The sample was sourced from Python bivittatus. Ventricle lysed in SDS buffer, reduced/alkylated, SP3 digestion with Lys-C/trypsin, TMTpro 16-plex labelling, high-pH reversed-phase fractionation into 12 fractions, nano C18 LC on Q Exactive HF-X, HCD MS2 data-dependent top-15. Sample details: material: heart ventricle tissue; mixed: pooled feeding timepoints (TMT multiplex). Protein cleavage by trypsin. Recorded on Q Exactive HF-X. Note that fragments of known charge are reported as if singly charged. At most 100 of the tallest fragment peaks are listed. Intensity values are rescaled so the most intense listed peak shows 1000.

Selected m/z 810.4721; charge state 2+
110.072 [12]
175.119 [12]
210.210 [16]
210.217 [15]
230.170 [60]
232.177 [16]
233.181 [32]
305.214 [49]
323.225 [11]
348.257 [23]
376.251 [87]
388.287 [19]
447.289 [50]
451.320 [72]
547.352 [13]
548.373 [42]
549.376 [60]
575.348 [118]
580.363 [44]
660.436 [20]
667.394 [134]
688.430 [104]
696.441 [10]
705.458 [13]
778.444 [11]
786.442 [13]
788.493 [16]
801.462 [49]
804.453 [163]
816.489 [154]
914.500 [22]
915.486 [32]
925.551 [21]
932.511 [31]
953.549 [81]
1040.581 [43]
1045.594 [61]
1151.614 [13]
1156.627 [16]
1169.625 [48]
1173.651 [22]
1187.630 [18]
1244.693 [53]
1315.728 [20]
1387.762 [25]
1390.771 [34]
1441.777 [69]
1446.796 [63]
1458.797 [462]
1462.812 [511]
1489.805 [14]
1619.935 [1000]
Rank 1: (+304.21)-AAQLQHSEK(+304.21) (prob. 99%)
Modifications: a TMTpro tag on the N-terminus and a TMTpro tag on K9
Precursor mass error: +0.5 ppm
Explained intensity: 63%
Backbone bonds with an ion: 8 of 8
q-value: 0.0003
Protein: Coiled-coil domain-containing protein 6 (CCDC6, A0A9F5IQ34)
Location: 256-264
Order not fixed by the main ion series: none
Labelled peaks:
1619.935: parent
804.453: y_4
816.489: b_5
667.394: y_3
575.348: b_3
688.430: b_4
376.251: b_1
953.549: b_6
451.320: y_1
1045.594: y_6
1244.693: y_8
447.289: b_2
305.214: tag ion
801.462: parent-H2O++
1169.625: b_8
580.363: y_2
1040.581: b_7
915.486: y_5-NH3
932.511: y_5
348.257: a_1
914.500: y_5-H2O
1173.651: y_7
925.551: a_6
660.436: a_4
1156.627: y_7-NH3
788.493: a_5
547.352: a_3
786.442: y_4-H2O
1151.614: b_8-H2O
110.072: immonium H